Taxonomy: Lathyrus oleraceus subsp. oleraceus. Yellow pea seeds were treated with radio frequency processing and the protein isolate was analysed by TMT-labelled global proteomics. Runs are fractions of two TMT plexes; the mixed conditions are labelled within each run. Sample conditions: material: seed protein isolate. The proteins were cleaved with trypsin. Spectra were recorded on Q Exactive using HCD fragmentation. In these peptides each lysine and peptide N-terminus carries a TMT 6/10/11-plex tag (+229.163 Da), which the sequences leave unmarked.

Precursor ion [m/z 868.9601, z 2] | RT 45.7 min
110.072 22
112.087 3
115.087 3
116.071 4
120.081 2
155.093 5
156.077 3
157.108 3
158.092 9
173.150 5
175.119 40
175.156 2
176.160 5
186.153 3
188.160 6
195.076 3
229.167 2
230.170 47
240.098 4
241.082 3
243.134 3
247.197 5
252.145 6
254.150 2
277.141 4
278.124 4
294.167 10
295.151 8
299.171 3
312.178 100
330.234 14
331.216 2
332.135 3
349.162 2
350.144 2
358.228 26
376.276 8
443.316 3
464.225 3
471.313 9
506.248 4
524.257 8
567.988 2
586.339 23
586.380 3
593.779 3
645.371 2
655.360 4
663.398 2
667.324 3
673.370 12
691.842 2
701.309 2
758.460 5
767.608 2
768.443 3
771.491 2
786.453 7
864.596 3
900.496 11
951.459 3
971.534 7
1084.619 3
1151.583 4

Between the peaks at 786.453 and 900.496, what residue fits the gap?
The two peaks differ by 114.043; this matches asparagine (N), residue mass 114.043.

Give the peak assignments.
175.119 is y1 +R, 312.178 is y2 +H, 524.257 is y4 +PD, 951.459 is y8, 1151.583 is y10 +SI, 358.228 is b1 +Q, 471.313 is b2 +L, 586.339 is b3 +D, 673.370 is b4 +S, 786.453 is b5 +I, 900.496 is b6 +N, 971.534 is b7 +A, 1084.619 is b8 +L, 157.108 is y1-H2O, 158.092 is y1-NH3, 294.167 is y2-H2O, 295.151 is y2-NH3, 506.248 is y4-H2O, 655.360 is b4-H2O, 768.443 is b5-H2O, 330.234 is a1, 443.316 is a2, 758.460 is a5, 243.134 is internal-LE, 299.171 is internal-INA, 350.144 is internal-PDH, 110.072 is imm H, 112.087 is imm R-NH3, 230.170 is whole tag

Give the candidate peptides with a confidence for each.
QLDSINALEPDHR [secure]

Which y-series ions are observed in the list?
y1, y2, y4, y8 and y10.

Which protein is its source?
Legumin J (LEGJ, P05692, Pisum sativum), residues 34 to 46; it is shared, with other genes numbering 3.

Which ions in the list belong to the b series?
b1, b2, b3, b4, b5, b6, b7 and b8.